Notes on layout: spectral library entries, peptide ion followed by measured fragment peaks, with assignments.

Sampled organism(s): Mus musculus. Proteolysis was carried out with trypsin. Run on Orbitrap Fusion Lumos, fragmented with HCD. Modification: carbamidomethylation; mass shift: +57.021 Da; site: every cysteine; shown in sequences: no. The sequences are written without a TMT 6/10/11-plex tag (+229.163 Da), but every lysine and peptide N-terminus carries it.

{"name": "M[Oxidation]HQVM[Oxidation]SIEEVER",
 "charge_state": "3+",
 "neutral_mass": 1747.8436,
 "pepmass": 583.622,
 "peakList": [[166.086, 7], [173.128, 6, "internal SI-CO"], [175.119, 32, "y1+"], [178.203, 17], [183.113, 6, "internal SI-H2O"], [201.123, 5, "internal SI"], [211.639, 16], [225.637, 7], [229.118, 5, "internal EV"], [230.170, 10, "intact tag"], [234.150, 26], [243.638, 23], [257.636, 11, "b2++"], [259.092, 8, "internal EE"], [266.149, 47], [275.669, 8], [285.212, 5], [287.135, 8, "y2-NH3+"], [289.666, 58], [304.162, 7, "y2+"], [307.668, 19], [313.207, 12], [316.689, 24], [321.665, 75, "b3++"], [325.203, 17], [339.200, 14], [348.688, 7], [357.202, 19], [371.199, 15, "b4++"], [376.276, 7], [377.206, 17, "b1+"], [380.719, 5], [386.203, 6, "y3-NH3+"], [403.230, 21, "y3+"], [412.718, 20], [422.271, 13], [444.717, 10, "b5++"], [447.229, 12, "internal VM[Oxidation]SI"], [450.266, 61, "b2-CH4SO+"], [456.234, 6], [467.293, 6], [479.228, 11, "b6-H2O++"], [486.270, 14, "a2+"], [514.264, 74, "b2+"], [532.273, 32, "y4+"], [535.281, 8], [550.330, 7], [577.297, 5], [578.325, 29, "b3-CH4SO+"], [642.323, 18, "b3+"], [643.305, 14, "y5-H2O+"], [661.315, 76, "y5+"], [677.393, 11, "b4-CH4SO+"], [741.392, 7, "b4+"], [774.399, 38, "y6+"], [843.419, 11, "y7-H2O+"], [861.431, 92, "y7+"], [917.444, 10], [926.458, 10], [944.468, 100, "y8-CH4SO+"], [990.457, 6, "y8-H2O+"], [1008.465, 19, "y8+"], [1043.536, 38, "y9-CH4SO+"], [1154.571, 6]]}
Est. probability: 99%

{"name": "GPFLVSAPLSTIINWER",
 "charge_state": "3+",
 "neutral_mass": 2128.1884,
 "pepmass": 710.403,
 "peakList": [[120.080, 3, "Imm-F"], [169.097, 10, "internal AP"], [175.118, 12, "y1+"], [178.199, 9], [178.206, 10], [183.149, 27, "internal PL-CO"], [211.144, 11, "internal PL"], [230.170, 15, "intact tag"], [251.102, 7], [263.191, 8], [279.097, 3], [280.165, 4, "internal PLS-H2O"], [282.181, 5, "internal APL"], [284.160, 3], [287.135, 2, "y2-NH3+"], [287.191, 7, "b1+"], [298.176, 6, "internal PLS"], [304.161, 3, "y2+"], [322.702, 3], [363.202, 4], [372.235, 4], [376.275, 8], [381.213, 5], [406.747, 9], [415.752, 4], [442.265, 3, "internal TIIN"], [473.213, 4, "y3-NH3+"], [490.240, 5, "y3+"], [503.318, 11, "a3+"], [512.307, 3, "internal PLSTI"], [531.312, 69, "b3+"], [587.257, 7, "y4-NH3+"], [604.283, 13, "y4+"], [616.401, 19, "a4+"], [644.396, 100, "b4+"], [715.469, 5, "a5+"], [717.367, 29, "y5+"], [743.465, 24, "b5+"], [800.465, 3], [801.466, 4], [802.500, 4, "a6+"], [812.486, 31, "b6-H2O+"], [830.448, 10, "y6+"], [830.497, 33, "b6+"], [873.539, 9, "a7+"], [883.523, 8, "b7-H2O+"], [901.533, 28, "b7+"], [931.498, 18, "y7+"], [982.510, 3], [983.513, 6], [1000.522, 3, "y8-H2O+"], [1018.531, 41, "y8+"], [1019.534, 42, "y8+ 13C"], [1029.576, 6], [1131.614, 11, "y9+"], [1132.618, 15, "y9+ 13C"], [1193.646, 3], [1211.653, 5], [1228.667, 40, "y10+"], [1229.671, 62], [1299.702, 2, "y11+"], [1300.705, 3, "y11+ 13C"], [1386.739, 4, "y12+"], [1387.738, 8]]}
Est. probability: 99%

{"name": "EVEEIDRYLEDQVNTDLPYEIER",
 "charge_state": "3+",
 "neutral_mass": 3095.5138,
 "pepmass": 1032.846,
 "peakList": [[136.076, 13, "Imm-Y"], [175.119, 40, "y1+"], [178.204, 32], [230.170, 25, "intact tag"], [233.128, 15, "internal PY-CO"], [255.109, 8], [261.123, 11, "internal PY"], [331.218, 15, "a1+"], [359.213, 27, "b1+"], [390.166, 19, "internal PYE"], [417.246, 19, "y3+"], [430.286, 8, "a2+"], [458.281, 11, "b2+"], [503.250, 12, "internal LPYE"], [550.793, 9, "b7++"], [587.324, 19, "b3+"], [677.326, 9], [689.370, 9], [716.366, 35, "b4+"], [753.388, 10, "b10++"], [753.889, 16, "b10++ 13C"], [775.411, 11], [789.378, 8, "y6-NH3+"], [806.404, 38, "y6+"], [810.902, 59, "b11++"], [811.403, 99, "b11++ 13C"], [829.451, 15, "b5+"], [874.931, 18, "b12++"], [875.432, 27, "b12++ 13C"], [902.466, 8, "y7-NH3+"], [910.968, 8], [919.488, 100, "y7+"], [924.465, 10, "b13++"], [924.966, 13, "b13++ 13C"], [944.478, 28, "b6+"], [981.988, 13], [1027.510, 19], [1077.531, 27], [1081.018, 10, "b16-NH3++"], [1081.516, 20, "b16-NH3++ 13C"], [1083.552, 18, "b7-NH3+"], [1089.524, 27, "b16++"], [1090.025, 92], [1135.559, 13, "y9+"], [1146.568, 18], [1192.088, 9], [1234.571, 12], [1246.616, 10, "b8-NH3+"], [1247.616, 16], [1249.605, 21, "y10+"], [1250.608, 25, "y10+ 13C"], [1256.611, 10], [1321.130, 13], [1348.668, 11, "y11+"], [1370.664, 25], [1459.711, 15, "y12-NH3+"], [1460.709, 16, "y12-NH3+ 13C"], [1462.697, 20], [1463.683, 23], [1467.679, 10], [1470.704, 29], [1476.732, 30, "y12+"], [1477.736, 39, "y12+ 13C"], [1592.756, 15]]}
Est. probability: 99%

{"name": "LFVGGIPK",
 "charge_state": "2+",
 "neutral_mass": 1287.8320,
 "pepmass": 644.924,
 "peakList": [[120.081, 4, "Imm-F"], [136.076, 2], [159.092, 1], [173.150, 4], [176.160, 2], [178.199, 4], [178.205, 7], [186.153, 3], [188.160, 3], [217.133, 1], [230.170, 66, "intact tag"], [230.177, 1], [245.128, 2], [263.192, 5], [280.220, 3], [315.203, 2], [315.259, 23, "a1+"], [318.212, 2], [319.210, 4], [343.254, 36, "b1+"], [376.276, 9, "y1+"], [400.276, 2], [402.281, 5], [408.192, 2], [416.278, 4], [429.303, 1], [430.299, 2], [446.276, 2], [462.328, 7, "a2+"], [473.328, 100, "y2+"], [483.813, 9], [490.323, 34, "b2+"], [497.810, 7], [499.343, 1], [540.354, 2], [542.332, 1], [554.352, 2], [561.396, 5, "a3+"], [563.357, 3], [586.412, 3, "y3+"], [587.427, 3], [589.391, 15, "b3+"], [675.438, 2, "a5+"], [700.455, 25, "y5+"], [703.434, 41, "b5+"], [726.479, 1], [727.481, 2], [788.522, 20, "a6+"], [799.523, 13, "y6+"], [816.517, 34, "b6+"], [931.582, 2], [944.493, 2], [945.496, 6], [946.499, 13], [946.591, 16, "y7+"], [1059.590, 2], [1059.676, 5], [1130.621, 5], [1130.712, 7], [1131.714, 8], [1133.633, 4], [1133.723, 9], [1134.629, 5], [1134.720, 14]]}
Est. probability: 99%

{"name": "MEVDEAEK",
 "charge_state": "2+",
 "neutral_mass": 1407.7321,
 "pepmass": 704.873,
 "peakList": [[136.076, 3], [139.068, 2], [173.149, 5], [175.119, 5], [175.156, 3], [176.159, 7], [178.202, 19], [186.153, 3], [188.159, 7], [201.123, 5, "internal EV-CO"], [229.118, 5, "internal EV"], [230.170, 100, "intact tag"], [333.216, 20, "a1+"], [352.098, 2], [361.211, 27, "b1+"], [376.276, 51, "y1+"], [462.258, 14, "a2+"], [463.308, 10], [475.345, 7], [490.253, 54, "b2+"], [505.319, 18, "y2+"], [515.341, 3], [547.292, 4], [561.327, 7, "a3+"], [576.356, 30, "y3+"], [589.322, 15, "b3+"], [610.376, 5], [611.379, 6], [632.365, 5], [664.855, 7], [671.880, 5], [672.883, 27], [687.387, 8, "y4-H2O+"], [688.369, 6, "y4-NH3+"], [695.869, 11, "precursor-H2O++"], [697.368, 3], [697.408, 8], [805.398, 9, "a5+"], [820.425, 32, "y5+"], [830.453, 3], [831.448, 3], [833.391, 48, "b5+"], [876.432, 5, "a6+"], [904.428, 27, "b6+"], [919.493, 26, "y6+"], [944.477, 3], [946.474, 3], [1005.475, 6, "a7+"], [1030.522, 6, "y7-H2O+"], [1033.472, 27, "b7+"], [1048.536, 26, "y7+"], [1050.502, 3], [1051.481, 16], [1179.576, 23], [1186.632, 4], [1188.632, 4], [1190.639, 5], [1232.599, 3], [1233.593, 15], [1236.603, 12], [1250.614, 42], [1251.611, 79], [1254.621, 67], [1281.610, 2]]}
Est. probability: 99%